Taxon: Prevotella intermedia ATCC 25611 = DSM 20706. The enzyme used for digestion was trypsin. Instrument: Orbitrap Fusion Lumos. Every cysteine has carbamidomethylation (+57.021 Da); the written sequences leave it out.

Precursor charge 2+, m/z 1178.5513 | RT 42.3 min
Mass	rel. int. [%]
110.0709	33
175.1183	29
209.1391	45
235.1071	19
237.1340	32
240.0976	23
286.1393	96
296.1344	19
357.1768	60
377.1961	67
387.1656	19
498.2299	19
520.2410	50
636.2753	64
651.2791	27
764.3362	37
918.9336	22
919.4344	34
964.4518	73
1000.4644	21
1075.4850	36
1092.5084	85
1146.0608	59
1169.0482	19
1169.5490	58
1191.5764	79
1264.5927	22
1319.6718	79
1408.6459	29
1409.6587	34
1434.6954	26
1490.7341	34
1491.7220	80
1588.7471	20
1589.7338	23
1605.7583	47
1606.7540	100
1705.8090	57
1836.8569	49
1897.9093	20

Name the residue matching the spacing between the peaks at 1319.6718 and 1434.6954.
The distance between the peaks is 115.0236, which fits the residue mass of asparagine (N) with deamidation, 115.0269.

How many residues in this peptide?
Length: 22 residues.

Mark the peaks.
175.1183 (y1 +R) | 377.1961 (y3 +MA) | 636.2753 (y6 +GSD) | 764.3362 (y7 +Q) | 964.4518 (y9 +SL) | 1092.5084 (y10 +Q) | 1191.5764 (y11 +V) | 1319.6718 (y12 +K) | 1434.6954 (y13 +N[+0.9840]) | 1491.7220 (y14 +G) | 1606.7540 (y15 +D) | 1705.8090 (y16 +V) | 1836.8569 (y17 +M) | 918.9336 (y17++) | 1000.4644 (y18++ +Y) | 286.1393 (b3 +DGL) | 357.1768 (b4 +A) | 520.2410 (b5 +Y) | 651.2791 (b6 +M) | 1264.5927 (b12) | 1075.4850 (y10-NH3) | 1588.7471 (y15-H2O) | 1589.7338 (y15-NH3) | 1169.5490 (precursor-H2O++) | 235.1071 (int(AY)) | 919.4344 (y17++ iso1)

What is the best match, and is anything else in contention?
DGLAYMVDGN[+0.9840]KVQSLQGSDMAR
Estimated probability: 99%